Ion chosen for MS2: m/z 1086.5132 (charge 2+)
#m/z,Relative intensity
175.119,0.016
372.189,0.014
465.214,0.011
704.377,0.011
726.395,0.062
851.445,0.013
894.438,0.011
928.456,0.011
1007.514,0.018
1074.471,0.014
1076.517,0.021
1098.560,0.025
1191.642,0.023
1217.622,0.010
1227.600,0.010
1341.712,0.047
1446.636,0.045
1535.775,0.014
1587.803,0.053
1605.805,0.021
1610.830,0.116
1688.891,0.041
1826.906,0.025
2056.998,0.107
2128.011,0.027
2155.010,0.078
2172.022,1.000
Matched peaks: {"y1 +R": 175.119, "y6": 726.395, "y8 +SD": 928.456, "y10 +GL": 1098.560, "y11 +E": 1227.600, "y14 +NRL": 1610.830, "y16 +TD": 1826.906, "y18 +TE": 2056.998, "b9": 1074.471, "b13": 1446.636, "parent": 2172.022}
Peptide: DTETDNRLEGLSDAFSVFR
Posterior probability: 0.90
PTMs: none | Mass error: -0.6 ppm | Explained intensity: 78% | Cleavages seen: 8 of 18 | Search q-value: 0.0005 | Source protein: Succinate dehydrogenase iron-sulfur subunit (sdhB, A0A7H8UKA4) | Organism: Enterobacter cloacae | Precursor neutral mass: 2171.012 Da

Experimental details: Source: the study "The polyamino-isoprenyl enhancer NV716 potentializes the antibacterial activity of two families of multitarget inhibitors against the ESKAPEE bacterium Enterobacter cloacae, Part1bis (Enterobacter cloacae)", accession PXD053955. The biological material was derived from Enterobacter cloacae. The protein sample was treated with trypsin for digestion. The experiment used Q Exactive Plus as its mass spectrometer. These are deconvoluted peaks, so an ion of higher charge, the precursor included, can appear at its 1+ m/z.